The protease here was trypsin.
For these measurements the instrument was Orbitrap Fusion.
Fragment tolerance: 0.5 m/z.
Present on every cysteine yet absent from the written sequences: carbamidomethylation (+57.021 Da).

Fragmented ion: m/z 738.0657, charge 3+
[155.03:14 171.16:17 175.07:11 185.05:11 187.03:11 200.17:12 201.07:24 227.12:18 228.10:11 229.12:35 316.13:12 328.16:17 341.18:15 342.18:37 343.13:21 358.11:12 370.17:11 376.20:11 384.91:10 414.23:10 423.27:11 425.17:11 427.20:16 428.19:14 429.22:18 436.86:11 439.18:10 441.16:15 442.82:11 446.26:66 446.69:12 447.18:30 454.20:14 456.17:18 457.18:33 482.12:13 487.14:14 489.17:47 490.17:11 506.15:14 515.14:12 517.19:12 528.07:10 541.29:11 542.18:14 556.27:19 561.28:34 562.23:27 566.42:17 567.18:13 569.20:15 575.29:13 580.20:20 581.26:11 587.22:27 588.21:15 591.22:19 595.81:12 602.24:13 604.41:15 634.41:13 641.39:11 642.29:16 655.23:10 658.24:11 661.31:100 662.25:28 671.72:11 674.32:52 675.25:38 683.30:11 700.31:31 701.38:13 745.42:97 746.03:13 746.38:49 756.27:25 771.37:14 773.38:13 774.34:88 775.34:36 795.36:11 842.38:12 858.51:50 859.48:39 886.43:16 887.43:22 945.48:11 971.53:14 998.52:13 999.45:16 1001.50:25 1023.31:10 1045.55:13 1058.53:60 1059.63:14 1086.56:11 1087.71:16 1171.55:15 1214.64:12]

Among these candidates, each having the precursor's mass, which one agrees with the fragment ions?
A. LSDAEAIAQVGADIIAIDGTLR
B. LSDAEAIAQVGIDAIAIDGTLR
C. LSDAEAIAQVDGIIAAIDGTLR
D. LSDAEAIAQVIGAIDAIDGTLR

Answer A: LSDAEAIAQVGADIIAIDGTLR.

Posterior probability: 0.99
Fragment matches: 745.42: y7, 446.26: y4, 674.32: y6, 858.51: y8, 561.28: y5, 700.31: b7, 587.22: b6, 201.07: b2, 429.22: y4-NH3, 569.20: b6-H2O, 971.53: y9, 771.37: b8, 701.38: b7 isotope, 998.52: b10, 1214.64: y12, 316.13: b3, 175.07: y1, 1086.56: y10